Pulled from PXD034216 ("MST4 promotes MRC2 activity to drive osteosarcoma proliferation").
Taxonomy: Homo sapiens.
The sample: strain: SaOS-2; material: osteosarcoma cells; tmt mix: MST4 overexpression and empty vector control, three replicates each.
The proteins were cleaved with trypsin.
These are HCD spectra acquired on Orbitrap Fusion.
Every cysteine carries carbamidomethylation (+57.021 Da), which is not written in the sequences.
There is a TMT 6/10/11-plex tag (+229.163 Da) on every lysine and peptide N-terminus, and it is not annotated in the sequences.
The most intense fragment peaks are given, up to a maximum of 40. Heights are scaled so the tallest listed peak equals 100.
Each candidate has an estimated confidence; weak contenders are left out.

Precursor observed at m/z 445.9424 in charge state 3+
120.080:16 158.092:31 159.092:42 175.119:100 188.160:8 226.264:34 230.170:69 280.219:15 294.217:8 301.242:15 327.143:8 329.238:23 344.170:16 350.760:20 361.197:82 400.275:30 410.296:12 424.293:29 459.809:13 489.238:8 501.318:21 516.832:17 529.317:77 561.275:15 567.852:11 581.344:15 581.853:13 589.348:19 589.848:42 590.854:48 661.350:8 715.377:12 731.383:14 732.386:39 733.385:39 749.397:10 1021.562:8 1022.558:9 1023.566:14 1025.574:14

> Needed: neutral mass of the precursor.
It is 1334.805 Da, since (m/z − 1.00728) × 3 gives that value.

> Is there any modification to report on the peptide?
No.

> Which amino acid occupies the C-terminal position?
R, arginine.

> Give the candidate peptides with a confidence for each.
KLFANER, secure, 98%

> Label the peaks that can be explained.
immonium F (120.080), y1-NH3 (158.092), y1 (175.119), tag ion (230.170), b1++ (294.217), b2++ (350.760), b3++ (424.293), b4++ (459.809), y4 (489.238), b5++ (516.832), y6-H2O (731.383), y6 (749.397)